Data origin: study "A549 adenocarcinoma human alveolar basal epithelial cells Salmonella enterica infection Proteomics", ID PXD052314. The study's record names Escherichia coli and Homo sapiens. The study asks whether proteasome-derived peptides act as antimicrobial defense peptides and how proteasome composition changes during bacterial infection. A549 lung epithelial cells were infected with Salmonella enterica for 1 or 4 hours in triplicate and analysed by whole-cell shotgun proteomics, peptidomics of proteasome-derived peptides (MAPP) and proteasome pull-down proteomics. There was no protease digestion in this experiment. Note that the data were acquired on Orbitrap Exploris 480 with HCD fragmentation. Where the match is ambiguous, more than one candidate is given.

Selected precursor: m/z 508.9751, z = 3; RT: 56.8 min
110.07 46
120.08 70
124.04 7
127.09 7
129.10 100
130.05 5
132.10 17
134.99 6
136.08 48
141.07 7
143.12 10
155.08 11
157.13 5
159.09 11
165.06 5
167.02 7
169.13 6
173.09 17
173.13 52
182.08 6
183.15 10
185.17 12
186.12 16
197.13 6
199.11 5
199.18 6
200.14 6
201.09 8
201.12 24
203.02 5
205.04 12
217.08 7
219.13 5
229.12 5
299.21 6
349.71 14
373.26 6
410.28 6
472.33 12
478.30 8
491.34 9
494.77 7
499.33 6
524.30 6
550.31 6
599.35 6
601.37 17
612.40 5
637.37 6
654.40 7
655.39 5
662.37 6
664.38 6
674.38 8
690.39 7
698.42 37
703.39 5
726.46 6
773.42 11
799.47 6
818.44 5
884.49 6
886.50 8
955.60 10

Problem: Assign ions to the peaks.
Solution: 373.26: y3 +VRV; 472.33: y4 +V; 601.37: y5 +E; 698.42: y6 +P; 349.71: y6²⁺; 799.47: y7 +T; 201.12: b2 +SL; 499.33: b5 +GKI; 612.40: b6 +I; 726.46: b7 +N; 654.40: y12-NH3²⁺; 173.13: a2; 299.21: internal LGK

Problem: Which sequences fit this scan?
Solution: SLGKIINTPEVVRV, 99%

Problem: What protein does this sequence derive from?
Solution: EH domain-containing protein 1 (EHD1, Q9H4M9, Homo sapiens), residues 239 to 252.

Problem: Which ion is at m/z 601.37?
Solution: Ion y5 is the peak at m/z 601.37: the last 5 residues (EVVRV), charge 1+.